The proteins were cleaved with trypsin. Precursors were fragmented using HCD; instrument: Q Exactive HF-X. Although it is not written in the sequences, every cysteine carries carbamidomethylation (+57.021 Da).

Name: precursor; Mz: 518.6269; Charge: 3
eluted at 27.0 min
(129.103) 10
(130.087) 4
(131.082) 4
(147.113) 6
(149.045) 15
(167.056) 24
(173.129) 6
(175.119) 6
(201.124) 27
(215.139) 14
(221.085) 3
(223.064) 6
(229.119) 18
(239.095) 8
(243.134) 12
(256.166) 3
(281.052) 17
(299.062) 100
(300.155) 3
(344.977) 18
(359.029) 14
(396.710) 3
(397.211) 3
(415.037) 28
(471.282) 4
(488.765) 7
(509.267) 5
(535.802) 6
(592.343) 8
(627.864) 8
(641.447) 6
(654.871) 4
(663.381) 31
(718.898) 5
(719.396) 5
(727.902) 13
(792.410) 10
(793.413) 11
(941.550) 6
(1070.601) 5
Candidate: VEAALEANDKRPIK (very high, 99%)
Modifications: none
Calculated monoisotopic mass: 1552.8573 Da
Explained intensity: 35%
Bonds covered: 8 of 13
Measured neutral mass: 1552.859 Da
Residues whose order the peaks leave open: A7-D9, K10-I13
What each peak is: 663.38 -> y12^2; 201.12 -> a2; 229.12 -> b2; 727.90 -> y13^2; 129.10 -> y1-18; 627.86 -> y11^2; 592.34 -> y10^2; 641.45 -> y5; 535.80 -> y9^2; 147.11 -> y1; 941.55 -> y8; 719.40 -> y13-17^2; 1070.60 -> y9; 718.90 -> y13-18^2; 471.28 -> y8^2; 654.87 -> y12-17^2; 130.09 -> y1-17; 256.17 -> AAL internal; 300.16 -> b3